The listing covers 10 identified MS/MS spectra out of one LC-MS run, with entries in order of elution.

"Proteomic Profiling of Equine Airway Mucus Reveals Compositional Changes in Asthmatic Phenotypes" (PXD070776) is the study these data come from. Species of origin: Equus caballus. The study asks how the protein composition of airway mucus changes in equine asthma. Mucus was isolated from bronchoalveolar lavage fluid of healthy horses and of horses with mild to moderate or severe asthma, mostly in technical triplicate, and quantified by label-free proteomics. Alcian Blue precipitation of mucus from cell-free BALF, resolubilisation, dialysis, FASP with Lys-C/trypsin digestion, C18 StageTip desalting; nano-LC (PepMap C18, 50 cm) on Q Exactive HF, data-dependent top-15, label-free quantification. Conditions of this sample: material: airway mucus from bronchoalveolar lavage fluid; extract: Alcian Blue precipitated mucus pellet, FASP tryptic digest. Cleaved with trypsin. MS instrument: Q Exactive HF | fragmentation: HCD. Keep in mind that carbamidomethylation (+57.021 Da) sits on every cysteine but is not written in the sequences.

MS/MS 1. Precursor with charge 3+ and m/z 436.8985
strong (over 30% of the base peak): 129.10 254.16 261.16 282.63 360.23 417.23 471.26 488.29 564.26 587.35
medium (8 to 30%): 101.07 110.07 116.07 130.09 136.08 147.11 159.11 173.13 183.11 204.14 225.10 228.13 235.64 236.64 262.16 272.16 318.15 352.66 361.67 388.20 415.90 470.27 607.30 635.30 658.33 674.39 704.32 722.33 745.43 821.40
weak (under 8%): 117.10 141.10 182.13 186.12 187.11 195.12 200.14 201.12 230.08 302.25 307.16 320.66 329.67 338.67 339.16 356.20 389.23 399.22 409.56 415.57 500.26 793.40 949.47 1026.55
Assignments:
147.11 y1
204.14 y2
261.16 y3
360.23 y4
488.29 y5
587.35 y6
674.39 y7
745.43 y8
254.16 b2
417.23 b3
564.26 b4
282.63 b4^2
635.30 b5
318.15 b5^2
722.33 b6
361.67 b6^2
821.40 b7
949.47 b8
129.10 y1-H2O
130.09 y1-NH3
186.12 y2-H2O
187.11 y2-NH3
471.26 y5-NH3
399.22 b3-H2O
500.26 b4-CH4SO
658.33 b6-CH4SO
704.32 b6-H2O
352.66 b6-H2O^2
389.23 a3
607.30 a5
415.57 precursor-CH4SO^3
200.14 internal VQ-CO
228.13 internal VQ
101.07 immonium Q
136.08 immonium Y
415.90 precursor-CH4SO^3+i
Matches:
* RPYM[+15.9949]ASVQVGGK - very strong, 99%
Elemental formula: C56H93N17O17S; Backbone bonds with an ion: 10 of 11; Protein: Complement factor D (A0A3Q2LBP6); Position in protein: 197-208; Organism: Equus caballus

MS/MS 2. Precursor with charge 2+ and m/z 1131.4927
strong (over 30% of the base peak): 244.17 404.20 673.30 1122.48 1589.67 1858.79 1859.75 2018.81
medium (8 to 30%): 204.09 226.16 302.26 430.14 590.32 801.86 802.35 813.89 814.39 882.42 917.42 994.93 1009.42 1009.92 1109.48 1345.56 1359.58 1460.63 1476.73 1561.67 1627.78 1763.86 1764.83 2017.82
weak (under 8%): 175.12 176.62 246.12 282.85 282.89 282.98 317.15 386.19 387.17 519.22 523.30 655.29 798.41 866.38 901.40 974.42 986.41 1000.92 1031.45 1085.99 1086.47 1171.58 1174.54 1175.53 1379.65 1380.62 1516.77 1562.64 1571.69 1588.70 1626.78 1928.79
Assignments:
244.17 y2
404.20 y3
519.22 y4
673.30 y6
802.35 y7
974.42 y9
1031.45 y10
1345.56 y13
801.86 y15^2
866.38 y16^2
994.93 y18^2
917.42 b7
1359.58 b12
1460.63 b13
1589.67 b14
1858.79 b17
2018.81 b18
1009.92 b18^2
226.16 y2-H2O
386.19 y3-H2O
387.17 y3-NH3
655.29 y6-H2O
986.41 y18-NH3^2
246.12 a2
1561.67 a14
1122.48 precursor-H2O^2
430.14 internal PGDC
Matches:
* SWQEETRPGCGATEPGDCPK - very strong, 99%
Elemental formula: C92H140N28O35S2; Backbone bonds with an ion: 12 of 19; Protein: Fc gamma binding protein (FCGBP, A0A3Q2I7S8); Position in protein: 734-753; Organism: Equus caballus

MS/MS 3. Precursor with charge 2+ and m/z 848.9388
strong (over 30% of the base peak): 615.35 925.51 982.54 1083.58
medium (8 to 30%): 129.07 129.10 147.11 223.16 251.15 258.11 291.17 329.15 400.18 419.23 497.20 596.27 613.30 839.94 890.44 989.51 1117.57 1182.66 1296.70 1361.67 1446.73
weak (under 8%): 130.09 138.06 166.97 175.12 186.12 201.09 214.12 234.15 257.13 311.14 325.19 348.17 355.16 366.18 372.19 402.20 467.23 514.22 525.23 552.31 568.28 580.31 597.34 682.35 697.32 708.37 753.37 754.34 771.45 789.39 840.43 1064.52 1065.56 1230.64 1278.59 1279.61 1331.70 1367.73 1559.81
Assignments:
175.12 y1
789.39 y7
890.44 y8
989.51 y9
1117.57 y10
1230.64 y11
1331.70 y12
1446.73 y13
1559.81 y14
251.15 b2
366.18 b3
467.23 b4
580.31 b5
708.37 b6
348.17 b3-H2O
753.37 b14-NH3^2
223.16 a2
839.94 precursor-H2O^2
840.43 precursor-NH3^2
311.14 internal AQE-H2O
329.15 internal AQE
400.18 internal AQEA
Matches:
* HLDTLQVTAQEAQSR - very strong, 99%
Elemental formula: C70H117N23O26; Backbone bonds with an ion: 9 of 14; Protein: Dehydrogenase/reductase 1 (DHRS1, F6Q1B4); Position in protein: 40-54; Organism: Equus caballus

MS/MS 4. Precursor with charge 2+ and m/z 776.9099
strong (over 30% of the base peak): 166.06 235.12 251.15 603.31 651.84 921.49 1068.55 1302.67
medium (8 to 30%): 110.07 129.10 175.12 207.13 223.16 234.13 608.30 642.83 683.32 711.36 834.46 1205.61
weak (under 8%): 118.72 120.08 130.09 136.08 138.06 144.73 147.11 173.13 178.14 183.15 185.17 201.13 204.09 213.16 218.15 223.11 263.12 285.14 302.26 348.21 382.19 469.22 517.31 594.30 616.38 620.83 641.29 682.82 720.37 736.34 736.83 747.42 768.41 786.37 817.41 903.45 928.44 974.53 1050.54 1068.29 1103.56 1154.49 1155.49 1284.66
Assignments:
175.12 y1
517.31 y5
616.38 y6
747.42 y7
834.46 y8
921.49 y9
1068.55 y10
1205.61 y11
603.31 y11^2
1302.67 y12
651.84 y12^2
720.37 y13^2
251.15 b2
348.21 b3
469.22 b8^2
1050.54 y10-H2O
594.30 y11-H2O^2
1284.66 y12-H2O
642.83 y12-H2O^2
711.36 y13-H2O^2
223.16 a2
173.13 internal TV-CO
201.13 internal TV
207.13 internal HP-CO
235.12 internal HP
285.14 internal HF
382.19 internal PHF
110.07 immonium H
120.08 immonium F
Matches:
* LHPHFSSMVAATVR - very strong, 99%
Elemental formula: C69H109N21O18S; Backbone bonds with an ion: 10 of 13; Protein: Hexokinase-3 (HK3, F6Z3G9); Position in protein: 874-887; Organism: Equus caballus

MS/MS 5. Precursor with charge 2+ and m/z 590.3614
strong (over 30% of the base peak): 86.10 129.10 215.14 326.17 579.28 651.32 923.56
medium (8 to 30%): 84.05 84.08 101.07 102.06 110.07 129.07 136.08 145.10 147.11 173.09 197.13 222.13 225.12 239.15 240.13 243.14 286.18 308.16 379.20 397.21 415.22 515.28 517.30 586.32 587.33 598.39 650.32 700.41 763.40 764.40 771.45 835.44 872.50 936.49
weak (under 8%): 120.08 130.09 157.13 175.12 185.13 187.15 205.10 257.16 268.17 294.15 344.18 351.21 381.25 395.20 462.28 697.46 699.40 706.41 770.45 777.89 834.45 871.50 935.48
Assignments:
147.11 y1
598.39 y6
923.56 y9
462.28 y9^2
257.16 b2
517.30 b10^2
129.10 y1-H2O
130.09 y1-NH3
239.15 b2-H2O
240.13 b2-NH3
84.05 immonium E-H2O
84.08 immonium K-NH3
86.10 immonium L/I
101.07 immonium Q
102.06 immonium E
Matches:
* KQPEVPGLLAK - strong, 90%
Elemental formula: C54H94N14O15; Backbone bonds with an ion: 3 of 10; Protein: Niban apoptosis regulator 1 (NIBAN1, A0A9L0THA7); Position in protein: 626-636; Organism: Equus caballus
Another precursor seems to contribute: EITALAPSTM[+15.9949]K, 2+, precursor 589.31. Ions: b2 243.14, y2 294.15, b3 344.18, y3 395.20, b4 415.22, y5 579.28, y6 650.32, y7 763.40

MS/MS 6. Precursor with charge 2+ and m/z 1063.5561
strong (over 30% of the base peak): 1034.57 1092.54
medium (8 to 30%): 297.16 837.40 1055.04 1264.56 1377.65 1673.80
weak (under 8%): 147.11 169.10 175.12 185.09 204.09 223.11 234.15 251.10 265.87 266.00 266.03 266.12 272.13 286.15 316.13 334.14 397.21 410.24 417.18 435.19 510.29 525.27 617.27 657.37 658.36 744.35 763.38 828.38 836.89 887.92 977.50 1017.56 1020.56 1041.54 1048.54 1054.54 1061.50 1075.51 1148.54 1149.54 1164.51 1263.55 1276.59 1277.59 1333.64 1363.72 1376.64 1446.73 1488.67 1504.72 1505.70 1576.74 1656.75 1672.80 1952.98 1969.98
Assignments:
175.12 y1
1034.57 y10
1363.72 y13
1969.98 y19
286.15 b2
763.38 b7
977.50 b9
1092.54 b10
1333.64 b13
1446.73 b14
1952.98 y19-NH3
1075.51 b10-NH3
1054.54 precursor-H2O^2
1055.04 precursor-NH3^2
185.09 internal PS
223.11 internal SY-CO
251.10 internal SY
Matches:
* RESYAGVTLDPSGIYGVVSR - strong, 90%
Elemental formula: C93H148N26O31; Backbone bonds with an ion: 8 of 19; Protein: Complement C5 (C5, A0A9L0RMF3); Position in protein: 936-955; Organism: Equus caballus

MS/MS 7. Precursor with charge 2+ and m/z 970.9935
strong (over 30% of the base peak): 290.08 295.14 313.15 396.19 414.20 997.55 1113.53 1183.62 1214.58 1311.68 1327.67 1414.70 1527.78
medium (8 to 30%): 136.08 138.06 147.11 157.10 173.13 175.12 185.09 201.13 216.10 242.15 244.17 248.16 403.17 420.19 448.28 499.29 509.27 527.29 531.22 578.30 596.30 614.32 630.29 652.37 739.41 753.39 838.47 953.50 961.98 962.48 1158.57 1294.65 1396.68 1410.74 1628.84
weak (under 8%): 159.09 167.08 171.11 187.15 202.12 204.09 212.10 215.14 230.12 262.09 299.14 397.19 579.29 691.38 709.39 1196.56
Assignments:
175.12 y1
997.55 y8
1183.62 y10
1311.68 y11
1410.74 y12
290.08 b2
403.17 b3
531.22 b4
630.29 b5
1294.65 y11-NH3
262.09 a2
961.98 precursor-H2O^2
414.20 internal VQGE
159.09 immonium W
962.48 precursor-H2O^2+i
Matches:
* CELQVQGEPPEVTWLR - strong, 90%
Elemental formula: C85H133N23O27S; Backbone bonds with an ion: 7 of 15; Protein: Tyrosine-protein kinase receptor UFO (AXL, F6VEV4); Position in protein: 49-64; Organism: Equus caballus

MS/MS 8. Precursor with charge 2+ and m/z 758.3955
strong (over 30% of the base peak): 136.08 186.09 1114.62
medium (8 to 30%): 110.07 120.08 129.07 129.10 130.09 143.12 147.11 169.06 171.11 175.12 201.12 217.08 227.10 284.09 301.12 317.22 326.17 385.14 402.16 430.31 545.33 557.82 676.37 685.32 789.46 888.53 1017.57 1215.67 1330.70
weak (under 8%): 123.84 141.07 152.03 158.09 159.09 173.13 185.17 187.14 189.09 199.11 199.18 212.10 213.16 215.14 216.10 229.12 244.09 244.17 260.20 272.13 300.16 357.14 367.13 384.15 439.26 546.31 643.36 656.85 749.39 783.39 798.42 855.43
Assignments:
147.11 y1
260.20 y2
317.22 y3
430.31 y4
545.33 y5
676.37 y6
789.46 y7
888.53 y8
1017.57 y9
1114.62 y10
557.82 y10^2
1215.67 y11
1330.70 y12
186.09 b2
301.12 b3
402.16 b4
129.10 y1-H2O
130.09 y1-NH3
656.85 y12-H2O^2
169.06 b2-NH3
284.09 b3-NH3
384.15 b4-H2O
385.14 b4-NH3
158.09 a2
749.39 precursor-H2O^2
143.12 internal IG-CO
171.11 internal IG
185.17 internal VL-CO
189.09 internal DT-CO
199.11 internal TP
201.12 internal EV-CO
213.16 internal VL
216.10 internal QD-CO
217.08 internal DT
227.10 internal PE
229.12 internal EV
244.09 internal QD
326.17 internal PEV
439.26 internal PEVL
685.32 internal PEVLMD
Matches:
* GQDTPEVLMDIGLK - very strong, 99%
Elemental formula: C65H110N16O23S; Backbone bonds with an ion: 12 of 13; Protein: Tyrosine-protein kinase receptor UFO (AXL, F6VEV4); Position in protein: 366-379; Organism: Equus caballus

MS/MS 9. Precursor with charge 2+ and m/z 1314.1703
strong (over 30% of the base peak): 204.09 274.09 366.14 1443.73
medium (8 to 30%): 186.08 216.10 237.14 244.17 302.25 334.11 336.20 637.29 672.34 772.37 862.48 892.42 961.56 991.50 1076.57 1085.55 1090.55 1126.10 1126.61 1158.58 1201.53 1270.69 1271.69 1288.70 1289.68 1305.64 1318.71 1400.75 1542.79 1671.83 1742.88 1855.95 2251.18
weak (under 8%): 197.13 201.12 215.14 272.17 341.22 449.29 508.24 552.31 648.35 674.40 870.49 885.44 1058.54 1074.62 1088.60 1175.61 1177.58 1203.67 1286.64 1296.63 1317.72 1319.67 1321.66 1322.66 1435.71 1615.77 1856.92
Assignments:
672.34 y5
892.42 y7
991.50 y8
1090.55 y9
1443.73 y12
1542.79 y13
1671.83 y14
1742.88 y15
1855.95 y16
772.37 b7
885.44 b8
1085.55 b10
508.24 y4-NH3
1305.64 precursor-NH3^2
Matches:
* EALAQCVLAEVPQQVVGYFNTYK - strong, 90%
Elemental formula: C119H183N29O36S; Backbone bonds with an ion: 9 of 22; Protein: Copine-3 (CPNE3, A0A3Q2LMR5); Position in protein: 501-523; Organism: Equus caballus

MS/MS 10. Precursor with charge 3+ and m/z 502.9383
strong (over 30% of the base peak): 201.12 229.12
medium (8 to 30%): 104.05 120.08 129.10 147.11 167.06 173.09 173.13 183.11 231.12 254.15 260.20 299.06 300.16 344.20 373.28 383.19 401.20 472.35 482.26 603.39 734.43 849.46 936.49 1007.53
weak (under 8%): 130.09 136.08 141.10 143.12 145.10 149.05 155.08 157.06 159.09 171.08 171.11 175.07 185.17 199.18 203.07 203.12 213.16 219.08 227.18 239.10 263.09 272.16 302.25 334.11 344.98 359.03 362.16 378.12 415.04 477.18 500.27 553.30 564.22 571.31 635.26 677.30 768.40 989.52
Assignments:
147.11 y1
260.20 y2
373.28 y3
472.35 y4
603.39 y5
734.43 y6
849.46 y7
936.49 y8
1007.53 y9
229.12 b2
300.16 b3
401.20 b4
500.27 b5
571.31 b6
129.10 y1-H2O
130.09 y1-NH3
989.52 y9-H2O
383.19 b4-H2O
482.26 b5-H2O
553.30 b6-H2O
201.12 a2
272.16 a3
143.12 internal VA-CO
145.10 internal AT-CO
155.08 internal AT-H2O
171.11 internal VA
173.09 internal AT
175.07 internal SD-CO
185.17 internal VL-CO
199.18 internal LL-CO
203.07 internal SD
203.12 internal MV-CO
213.16 internal VL
227.18 internal LL
231.12 internal MV
263.09 internal MM
334.11 internal SDM
344.20 internal MVL
362.16 internal MMV
378.12 internal DMM
477.18 internal DMMV
104.05 immonium M
Matches:
* DLATVASDMMVLLK - very strong, 99%
Elemental formula: C65H115N15O21S2; Backbone bonds with an ion: 12 of 13; Protein: Carboxypeptidase (SCPEP1, F7ACF3); Position in protein: 130-143; Organism: Equus caballus